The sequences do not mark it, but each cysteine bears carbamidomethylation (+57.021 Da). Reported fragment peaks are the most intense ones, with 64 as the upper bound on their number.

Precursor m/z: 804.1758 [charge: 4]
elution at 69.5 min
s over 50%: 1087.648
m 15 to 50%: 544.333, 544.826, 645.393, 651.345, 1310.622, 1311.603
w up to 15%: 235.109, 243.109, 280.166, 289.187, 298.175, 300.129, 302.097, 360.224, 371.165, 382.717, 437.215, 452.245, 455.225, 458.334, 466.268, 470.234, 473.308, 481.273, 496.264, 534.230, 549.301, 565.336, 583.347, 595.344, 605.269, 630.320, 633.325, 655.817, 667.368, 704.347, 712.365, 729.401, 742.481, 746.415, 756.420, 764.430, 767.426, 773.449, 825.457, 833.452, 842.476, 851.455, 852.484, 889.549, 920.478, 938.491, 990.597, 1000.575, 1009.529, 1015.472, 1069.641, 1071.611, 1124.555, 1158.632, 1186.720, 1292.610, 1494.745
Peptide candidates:
#1 APQGTPVLSSADGEIAYAGNQVPTFGNLVLVK: 0.90
Mods: none
Molecular formula: C144H229N37O46
Calculated monoisotopic mass: 3212.6717 Da
Precursor error: +0.7 ppm
Intensity explained: 61%
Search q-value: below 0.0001
Organism: Caulobacter vibrioides
Precursor neutral mass: 3212.674 Da
Residues whose order the peaks leave open: A1-T5, P6-V7, G13-E14, I15-A16, Y17-Q21, G26-L28, V29-K32
Matched peaks:
- y4, 458.334
- y7, 742.481
- y8, 889.549
- y9, 990.597
- y10, 1087.648
- y10++, 544.333
- y11, 1186.720
- b5, 455.225
- b7, 651.345
- b8, 764.430
- b9, 851.455
- b10, 938.491
- b11, 1009.529
- b12, 1124.555
- b14, 1310.622
- b16, 1494.745
- y10-H2O, 1069.641
- b5-H2O, 437.215
- b8-H2O, 746.415
- b9-H2O, 833.452
- b10-H2O, 920.478
- b14-H2O, 1292.610
- internal AY, 235.109
- internal NQ, 243.109
- internal TPV-H2O, 280.166
- internal TPV, 298.175
- internal GNQ, 300.129
- internal DGE, 302.097
- internal AGNQ, 371.165
- internal PTFGNL, 630.320

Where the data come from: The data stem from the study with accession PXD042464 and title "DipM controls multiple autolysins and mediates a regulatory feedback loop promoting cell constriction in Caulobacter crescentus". Sample from Caulobacter vibrioides. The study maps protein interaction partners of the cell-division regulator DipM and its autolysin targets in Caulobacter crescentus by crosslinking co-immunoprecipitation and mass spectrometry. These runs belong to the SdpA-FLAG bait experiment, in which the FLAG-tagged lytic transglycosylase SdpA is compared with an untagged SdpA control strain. Protease: trypsin. Precursors were fragmented using HCD; instrument: Q Exactive Plus.